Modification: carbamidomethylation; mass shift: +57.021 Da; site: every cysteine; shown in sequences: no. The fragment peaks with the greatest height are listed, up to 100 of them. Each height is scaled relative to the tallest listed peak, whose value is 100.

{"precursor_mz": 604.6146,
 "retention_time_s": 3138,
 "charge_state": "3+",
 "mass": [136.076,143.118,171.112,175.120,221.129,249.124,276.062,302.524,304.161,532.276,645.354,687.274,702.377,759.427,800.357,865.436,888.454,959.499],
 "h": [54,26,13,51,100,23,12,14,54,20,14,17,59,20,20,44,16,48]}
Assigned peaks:
y1 +R	175.120
y2 +E	304.161
y4 +ID	532.276
y5 +I	645.354
y6 +G	702.377
y7 +Y	865.436
b6	687.274
b7 +I	800.357
int(GI-CO)	143.118
int(GI)	171.112
Y immonium	136.076
Interpretation: FSHDEAIM[Oxidation]YGIIDER
Posterior probability: 99%
Elemental formula: C79H118N20O27S
Calculated mass: 1810.8196 Da
Precursor error: +1.3 ppm
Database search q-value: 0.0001
Neutral mass: 1810.822 Da

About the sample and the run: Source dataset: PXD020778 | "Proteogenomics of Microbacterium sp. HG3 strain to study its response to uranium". Sample origin: Microbacterium sp. Conditions of this sample: strain: HG3. Digested with trypsin. Run on Q Exactive HF.